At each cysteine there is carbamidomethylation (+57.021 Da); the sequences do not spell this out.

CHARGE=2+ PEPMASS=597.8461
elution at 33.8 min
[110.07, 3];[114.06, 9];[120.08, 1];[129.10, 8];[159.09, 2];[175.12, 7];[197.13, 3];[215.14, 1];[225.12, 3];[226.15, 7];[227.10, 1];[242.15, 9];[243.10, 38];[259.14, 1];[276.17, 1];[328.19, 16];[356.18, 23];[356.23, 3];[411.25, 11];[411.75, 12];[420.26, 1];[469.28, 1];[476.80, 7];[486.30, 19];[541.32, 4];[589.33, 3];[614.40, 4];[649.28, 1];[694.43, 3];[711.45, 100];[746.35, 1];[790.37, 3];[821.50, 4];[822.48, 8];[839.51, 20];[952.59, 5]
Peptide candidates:
#1 [+42.0106]-AEIQPKPLTR | high, 99%
Mods: acetylation on the N-terminus; Chemical formula: C53H91N15O16; Theoretical neutral mass: 1193.6768 Da; Error: +0.7 ppm; Explained intensity: 93%; Species: Homo sapiens
Peaks accounted for: {"b1": 114.06, "y1": 175.12, "int. LT-H2O": 197.13, "int. LT": 215.14, "int. PK": 226.15, "int. IQ": 242.15, "b2": 243.10, "y2-NH3": 259.14, "y2": 276.17, "a3": 328.19, "b3": 356.18, "y6++": 356.23, "y7-H2O++": 411.25, "y7-NH3++": 411.75, "y7++": 420.26, "y4-NH3": 469.28, "y8++": 476.80, "y4": 486.30, "y9++": 541.32, "prec-NH3++": 589.33, "y5": 614.40, "y6-NH3": 694.43, "y6": 711.45, "y7-H2O": 821.50, "y7-NH3": 822.48, "y7": 839.51, "y8": 952.59}

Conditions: This one is from Homo sapiens. Peptides were fragmented with HCD.